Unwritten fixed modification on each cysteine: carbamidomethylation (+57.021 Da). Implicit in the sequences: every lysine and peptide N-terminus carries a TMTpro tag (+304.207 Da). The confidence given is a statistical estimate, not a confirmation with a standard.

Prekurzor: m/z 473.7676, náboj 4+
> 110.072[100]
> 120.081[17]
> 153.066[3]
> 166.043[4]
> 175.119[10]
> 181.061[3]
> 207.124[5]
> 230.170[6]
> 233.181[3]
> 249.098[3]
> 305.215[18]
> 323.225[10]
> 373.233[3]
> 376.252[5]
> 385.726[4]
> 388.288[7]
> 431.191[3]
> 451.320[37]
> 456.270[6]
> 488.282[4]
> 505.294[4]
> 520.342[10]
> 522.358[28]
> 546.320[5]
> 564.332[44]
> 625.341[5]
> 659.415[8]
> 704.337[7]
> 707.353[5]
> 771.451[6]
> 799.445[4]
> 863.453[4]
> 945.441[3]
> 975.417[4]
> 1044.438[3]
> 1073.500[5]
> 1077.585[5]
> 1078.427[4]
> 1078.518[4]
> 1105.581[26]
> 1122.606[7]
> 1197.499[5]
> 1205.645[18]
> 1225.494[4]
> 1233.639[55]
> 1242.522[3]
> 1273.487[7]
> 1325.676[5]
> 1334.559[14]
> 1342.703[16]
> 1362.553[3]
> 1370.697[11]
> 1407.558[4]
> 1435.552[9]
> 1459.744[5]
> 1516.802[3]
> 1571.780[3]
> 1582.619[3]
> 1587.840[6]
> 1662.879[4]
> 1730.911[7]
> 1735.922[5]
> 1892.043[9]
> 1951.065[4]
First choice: AESDRLEQHAK
Conf.: near certain, 99%
Mods: only the fixed ones | Molecular formula: C68[13C]14H136N20[15N]4O26 | Precursor mass error: +0.2 ppm | Matched intensity: 62% | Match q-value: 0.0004 | Source protein: Vesicle transport protein USE1 (USE1, A0A9F2QZP1) | Residues: 221-231 | Protein's organism: Python bivittatus | Neutral mass: 1891.041 Da
Fragment ions: 110.072 Imm-H, 305.215 cleaved tag, 376.252 b1+, 385.726 y4-NH3++, 451.320 y1+, 505.294 b2+, 522.358 y2+, 564.332 a3+, 659.415 y3+, 707.353 b4+, 863.453 b5+, 1077.585 a7+, 1105.581 b7+, 1205.645 a8+, 1233.639 b8+, 1342.703 a9+, 1370.697 b9+, 1516.802 y10+, 1892.043 precursor+

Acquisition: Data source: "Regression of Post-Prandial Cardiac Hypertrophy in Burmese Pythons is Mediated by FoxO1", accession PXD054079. Derived from Python bivittatus. Sample conditions: material: heart ventricle tissue; mixed: pooled feeding timepoints (TMT multiplex). Peptides were generated by digestion with trypsin. The mass spectrometer was Q Exactive HF-X. Fragment m/z values are singly charged equivalents where a charge could be assigned, and as recorded otherwise.